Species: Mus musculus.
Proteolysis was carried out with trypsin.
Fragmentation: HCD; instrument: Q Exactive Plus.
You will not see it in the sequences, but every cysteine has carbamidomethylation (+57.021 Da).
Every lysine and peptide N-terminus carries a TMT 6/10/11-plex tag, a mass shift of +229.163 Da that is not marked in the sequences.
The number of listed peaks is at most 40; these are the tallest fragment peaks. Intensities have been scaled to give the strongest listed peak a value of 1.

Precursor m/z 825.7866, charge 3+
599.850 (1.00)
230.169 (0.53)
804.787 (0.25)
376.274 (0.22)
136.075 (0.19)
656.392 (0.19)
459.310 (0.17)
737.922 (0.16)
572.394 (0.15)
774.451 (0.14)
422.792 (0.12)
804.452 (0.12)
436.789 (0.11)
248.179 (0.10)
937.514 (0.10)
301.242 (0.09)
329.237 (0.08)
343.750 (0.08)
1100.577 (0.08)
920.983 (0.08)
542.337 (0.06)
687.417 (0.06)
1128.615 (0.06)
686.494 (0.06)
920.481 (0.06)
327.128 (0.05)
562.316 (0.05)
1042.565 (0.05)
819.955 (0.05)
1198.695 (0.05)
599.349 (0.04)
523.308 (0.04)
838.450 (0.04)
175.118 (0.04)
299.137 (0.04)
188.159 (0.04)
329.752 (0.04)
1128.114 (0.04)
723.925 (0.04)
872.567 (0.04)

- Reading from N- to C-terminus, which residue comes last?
  Lysine [K].

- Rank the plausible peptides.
  VKWPNDIYYSDLM(+15.99)K [very high, 99%]

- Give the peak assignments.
  immonium Y (136.08), whole tag (230.17), a1 (301.24), int. PND (327.13), b1 (329.24), b2 2+ (343.75), y1 (376.27), b3 2+ (436.79), y2-CH4SO (459.31), y2 (523.31), b5 2+ (542.34), y3-CH4SO (572.39), b6 2+ (599.85), b7 2+ (656.39), b2 (686.49), y4-CH4SO (687.42), b8 2+ (737.92), y5-CH4SO (774.45), precursor-CH4SO 3+ (804.45), precursor-CH4SO 3+ isotope (804.79), y5 (838.45), b3 (872.57), b11 2+ (920.48), b11 2+ isotope (920.98), y6-CH4SO (937.51), y7-CH4SO (1100.58), b6 (1198.70)

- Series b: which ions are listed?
  b1, b2, b3, b5, b6, b7, b8 and b11.

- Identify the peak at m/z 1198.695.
  The peak at m/z 1198.695 is assigned to b6, which represents the first 6 residues (VKWPND), charge 1+.

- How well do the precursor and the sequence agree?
  That is an error of -4.4 ppm, since the calculated m/z is 825.7902.

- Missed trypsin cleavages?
  1, after K2.